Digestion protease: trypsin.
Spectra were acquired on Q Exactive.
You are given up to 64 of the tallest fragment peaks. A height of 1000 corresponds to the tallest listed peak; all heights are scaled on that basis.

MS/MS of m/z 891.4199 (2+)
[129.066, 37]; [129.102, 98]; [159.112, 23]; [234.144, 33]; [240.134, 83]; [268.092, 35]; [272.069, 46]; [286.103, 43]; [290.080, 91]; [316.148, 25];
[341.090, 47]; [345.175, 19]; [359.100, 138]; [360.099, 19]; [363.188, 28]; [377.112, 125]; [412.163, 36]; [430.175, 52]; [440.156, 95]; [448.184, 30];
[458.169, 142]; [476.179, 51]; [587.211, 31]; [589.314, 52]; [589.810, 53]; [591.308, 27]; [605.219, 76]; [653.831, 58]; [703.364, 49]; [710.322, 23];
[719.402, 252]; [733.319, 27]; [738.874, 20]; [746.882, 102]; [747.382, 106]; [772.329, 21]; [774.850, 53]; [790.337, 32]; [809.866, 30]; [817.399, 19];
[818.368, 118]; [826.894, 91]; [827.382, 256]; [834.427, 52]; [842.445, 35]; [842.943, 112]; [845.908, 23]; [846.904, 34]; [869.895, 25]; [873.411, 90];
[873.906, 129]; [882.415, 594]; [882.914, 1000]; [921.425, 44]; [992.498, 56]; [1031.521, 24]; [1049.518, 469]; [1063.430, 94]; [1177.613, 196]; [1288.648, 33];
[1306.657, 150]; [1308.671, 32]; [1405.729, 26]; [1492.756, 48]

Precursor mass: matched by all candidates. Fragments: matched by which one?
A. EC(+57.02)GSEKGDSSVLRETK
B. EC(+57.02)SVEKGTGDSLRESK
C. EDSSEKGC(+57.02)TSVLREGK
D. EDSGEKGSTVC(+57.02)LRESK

Answer: B (EC(+57.02)SVEKGTGDSLRESK). Series b and y, matched ions: 5 for A, 25 for B, 2 for C and 7 for D.

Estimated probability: 99%
Assignments: 882.914 (p-17^2), 882.415 (p-18^2), 1049.518 (y(10)), 719.402 (y(6)), 1177.613 (y(11)), 1306.657 (y(12)), 458.169 (b(4)-18), 359.100 (b(3)-18), 377.112 (b(3)), 818.368 (b(15)^2), 747.382 (y(14)^2 iso1), 746.882 (y(14)^2), 129.102 (y(1)-18), 1063.430 (b(10)), 826.894 (y(15)^2), 290.080 (b(2)), 605.219 (b(5)), 653.831 (y(12)^2), 992.498 (y(9)), 774.850 (b(14)^2), 589.810 (y(11)^2 iso1), 589.314 (y(11)^2), 834.427 (y(7)), 476.179 (b(4)), 703.364 (y(13)^2), 1492.756 (y(14)), 272.069 (b(2)-18), 234.144 (y(2)), 1288.648 (y(12)-18), 790.337 (b(7)), 587.211 (b(5)-18), 448.184 (a(4)), 363.188 (y(3)), 733.319 (b(6)), 1405.729 (y(13)), 316.148 (internal SVE), 1031.521 (y(10)-18), 710.322 (b(13)^2), 772.329 (b(7)-18), 345.175 (y(3)-18), 817.399 (y(7)-17)